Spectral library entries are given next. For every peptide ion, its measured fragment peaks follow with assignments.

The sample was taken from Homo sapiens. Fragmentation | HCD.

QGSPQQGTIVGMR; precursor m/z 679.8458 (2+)
101.072, 9% "a1"
110.072, 13%
115.087, 14%
120.081, 11%
129.103, 27%
136.076, 21%
147.113, 12%
175.090, 8%
175.119, 27% "y1"
203.085, 9%
221.542, 8%
226.119, 57% "PQ internal"
249.160, 11%
252.110, 9%
337.151, 11%
353.146, 8% "b4-NH3"
354.177, 21% "PQQ internal"
363.181, 61% "y3"
370.173, 24% "b4"
462.250, 37% "y4"
463.195, 9%
481.204, 22% "b5-NH3"
498.231, 8% "b5"
499.288, 8%
526.271, 8%
535.278, 34% "y10-NH3²⁺"
543.791, 51% "y10²⁺"
575.334, 24% "y5"
609.263, 17% "b6-NH3"
666.285, 11% "b7-NH3"
676.382, 18% "y6"
715.393, 8% "y7-H2O"
733.403, 100% "y7"
744.856, 11%
749.322, 12%
844.442, 13% "y8-NH3"
861.462, 68% "y8"
972.496, 11% "y9-NH3"
989.520, 13% "y9"
1105.547, 9%
P(correct): 99%

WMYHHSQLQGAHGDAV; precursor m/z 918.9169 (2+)
149.071, 11%
195.087, 11% "HG internal"
224.118, 15%
273.134, 18% "YH-CO internal"
275.126, 13% "HH internal"
290.132, 33% "a2"
301.129, 21% "YH internal"
310.115, 19% "HGD internal"
318.127, 32% "b2"
381.151, 16% "AHGD internal"
481.192, 10% "b3"
498.230, 56% "y5"
573.226, 11%
590.255, 17% "a4"
618.250, 22% "b4"
626.289, 20% "y7"
634.785, 11% "b10²⁺"
678.827, 12% "y13²⁺"
722.358, 18%
727.313, 23% "a5"
737.323, 13% "y8-NH3"
755.306, 17% "b5"
761.393, 100%
824.853, 15% "b14²⁺"
859.424, 12%
867.436, 11% "y9"
875.410, 15%
876.412, 22%
894.412, 12%
901.440, 11%
902.396, 16%
970.401, 16% "b7"
1031.463, 17%
1082.522, 23% "y11"
1211.541, 10% "b9"
1219.580, 29% "y12"
1268.563, 11% "b10"
1311.606, 12% "a11"
1339.596, 26% "b11"
1356.646, 10% "y13"
P(correct): 99%

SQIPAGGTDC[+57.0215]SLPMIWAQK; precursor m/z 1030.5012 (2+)
102.056, 10%
110.072, 14%
120.081, 16%
129.102, 23% "y1-H2O"
136.076, 16%
147.113, 18% "y1"
159.092, 14% "Imm-W"
169.098, 12% "PA internal"
175.119, 24%
199.072, 10% "b2-NH3"
201.124, 9% "SL internal"
216.098, 100% "b2"
222.472, 12%
226.119, 10% "PAG internal"
244.093, 9%
245.078, 11%
258.145, 9% "y2-NH3"
329.182, 18% "b3"
346.209, 23% "y3"
388.100, 9%
492.294, 22%
501.184, 12%
532.289, 34% "y4"
572.218, 14%
643.256, 13%
645.375, 8% "y5"
856.967, 8%
857.469, 11%
859.359, 13%
866.412, 61% "y16²⁺"
873.465, 58% "y7"
922.959, 10% "y17²⁺"
986.554, 11% "y8"
991.493, 11%
1200.535, 15%
1233.619, 9% "y10"
1436.707, 8%
1506.735, 15%
1563.741, 12% "y14"
1731.821, 23% "y16"
P(correct): 99%

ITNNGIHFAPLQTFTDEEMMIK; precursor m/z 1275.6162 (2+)
110.072, 54% "Imm-H"
129.103, 44% "y1-H2O"
130.087, 24% "y1-NH3"
136.076, 30%
138.055, 65%
147.113, 38% "y1"
168.066, 22%
175.120, 44%
204.087, 39%
255.146, 29%
260.197, 27% "y2"
391.237, 22% "y3"
410.305, 29%
428.317, 41%
446.328, 71%
522.279, 35% "y4"
577.368, 15%
595.378, 39%
613.389, 91%
629.305, 35%
630.307, 41%
631.398, 27%
750.393, 66% "b7"
780.364, 28% "y6"
852.435, 14%
869.461, 27% "a8"
897.465, 68% "b8"
925.347, 52%
950.484, 14%
951.476, 24% "b9-NH3"
968.498, 100% "b9"
1107.575, 14%
1244.564, 26% "y10"
1267.123, 28% "p-NH3²⁺"
1267.628, 51% "p-NH3²⁺ M+1"
1306.690, 14% "b12"
1582.752, 87% "y13"
1653.782, 44% "y14"
1800.849, 29% "y15"
1937.908, 31% "y16"
P(correct): 99%

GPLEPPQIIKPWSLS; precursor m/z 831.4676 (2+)
127.087, 9% "a2"
136.076, 8%
155.082, 20% "b2"
183.149, 2%
240.170, 10% "a3"
250.154, 8% "b3-H2O"
257.123, 2%
268.166, 16% "b3"
284.009, 2%
284.123, 3%
323.173, 3% "PPQ internal"
334.176, 3%
339.204, 3% "PQI internal"
369.214, 11% "a4"
397.208, 20% "b4"
407.156, 4%
436.256, 7% "PPQI internal"
438.707, 3%
452.289, 3% "PQII internal"
549.341, 9% "PPQII internal"
566.859, 2%
580.841, 4%
584.842, 3% "y10²⁺"
589.299, 10% "y5"
612.356, 2%
624.360, 7% "y11-H2O²⁺"
633.367, 100% "y11²⁺"
677.434, 23% "PPQIIK internal"
717.392, 9% "y6"
719.351, 2%
788.529, 2%
823.461, 3%
863.503, 3%
876.410, 22%
941.491, 2%
1055.844, 2%
1071.609, 3%
1160.682, 8%
1168.676, 10% "y10"
1265.727, 50% "y11"
P(correct): 99%